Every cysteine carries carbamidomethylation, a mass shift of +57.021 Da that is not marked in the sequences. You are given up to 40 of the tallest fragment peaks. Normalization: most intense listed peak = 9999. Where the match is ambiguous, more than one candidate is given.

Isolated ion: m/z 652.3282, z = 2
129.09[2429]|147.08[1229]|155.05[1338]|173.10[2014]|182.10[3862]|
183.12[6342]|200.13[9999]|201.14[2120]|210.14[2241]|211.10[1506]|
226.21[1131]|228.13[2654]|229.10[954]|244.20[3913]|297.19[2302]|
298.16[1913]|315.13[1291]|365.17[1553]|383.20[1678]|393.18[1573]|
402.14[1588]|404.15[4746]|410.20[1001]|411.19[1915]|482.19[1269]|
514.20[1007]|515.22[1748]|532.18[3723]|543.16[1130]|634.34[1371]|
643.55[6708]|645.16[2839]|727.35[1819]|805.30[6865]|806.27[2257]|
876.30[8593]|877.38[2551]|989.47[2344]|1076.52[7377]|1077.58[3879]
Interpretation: QVSLACIQCPK
Probability: 99%
PTMs: only the fixed ones | Monoisotopic mass: 1302.6424 Da | Precursor error: -0.4 ppm | Share of listed intensity explained: 74% | Backbone bonds with an ion: 9 of 10 | Observed mass: 1302.642 Da | Order not shown by the fragments: Q1-V2
Peak labels: 147.08 y1+ | 244.20 y2+ | 404.15 y3+ | 532.18 y4+ | 645.16 y5+ | 805.30 y6+ | 876.30 y7+ | 989.47 y8+ | 1076.52 y9+ | 228.13 b2+ | 315.13 b3+ | 129.09 y1-H2O+ | 226.21 y2-H2O+ | 514.20 y4-H2O+ | 515.22 y4-NH3+ | 210.14 b2-H2O+ | 297.19 b3-H2O+ | 410.20 b4-H2O+ | 411.19 b4-NH3+ | 482.19 b5-NH3+ | 200.13 a2+ | 643.55 parent-H2O++ | 806.27 y6+ isotope | 877.38 y7+ isotope | 1077.58 y9+ isotope

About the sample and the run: The sample was taken from Plasmodium berghei anka. Conditions of this sample: strain: ANKA. Low-resolution MS/MS; allow 0.5 m/z on fragment masses.